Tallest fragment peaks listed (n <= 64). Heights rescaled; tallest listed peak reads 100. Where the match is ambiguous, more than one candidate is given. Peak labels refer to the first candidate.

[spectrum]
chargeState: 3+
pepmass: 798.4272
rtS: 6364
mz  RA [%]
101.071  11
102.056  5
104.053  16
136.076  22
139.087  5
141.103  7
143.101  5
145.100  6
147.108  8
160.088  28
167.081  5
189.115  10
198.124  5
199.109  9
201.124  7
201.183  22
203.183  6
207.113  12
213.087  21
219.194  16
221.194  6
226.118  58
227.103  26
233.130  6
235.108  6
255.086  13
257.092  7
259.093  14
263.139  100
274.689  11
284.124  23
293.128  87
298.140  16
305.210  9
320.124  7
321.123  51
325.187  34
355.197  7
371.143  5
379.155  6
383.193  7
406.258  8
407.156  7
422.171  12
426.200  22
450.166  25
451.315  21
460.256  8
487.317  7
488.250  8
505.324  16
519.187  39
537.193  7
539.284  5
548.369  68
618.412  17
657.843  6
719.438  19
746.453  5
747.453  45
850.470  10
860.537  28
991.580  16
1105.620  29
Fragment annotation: 263.139 -> y2 +PF, 426.200 -> y3 +Y, 406.258 -> b1 +(+304.21)-T, 505.324 -> b2 +V, 618.412 -> b3 +L, 747.453 -> b4 +E, 860.537 -> b5 +L, 991.580 -> b6 +M, 1105.620 -> b7 +N, 487.317 -> b2-H2O, 298.140 -> internal-PEA, 325.187 -> internal-PQV, 488.250 -> internal-PQVY, 539.284 -> internal-PEAQL, 101.071 -> imm. Q, 102.056 -> imm. E, 104.053 -> imm. M, 136.076 -> imm. Y, 305.210 -> intact tag
Best candidate: (+304.21)-TVLELMNPEAQLPQVYPF
Estimated confidence: 0.99
Also possible: none
Chemical formula: C104[13C]7H173N24[15N]O31S; Theoretical neutral mass: 2392.2655 Da; Precursor mass error: -2.4 ppm; Bonds covered: 9 of 17; Termini: one end was not made by the enzyme; Order taken from the database: P8-V15, P17-F18

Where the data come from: Derived from Homo sapiens. Proteins were cut into peptides with trypsin. Mass spectrometer used: Q Exactive.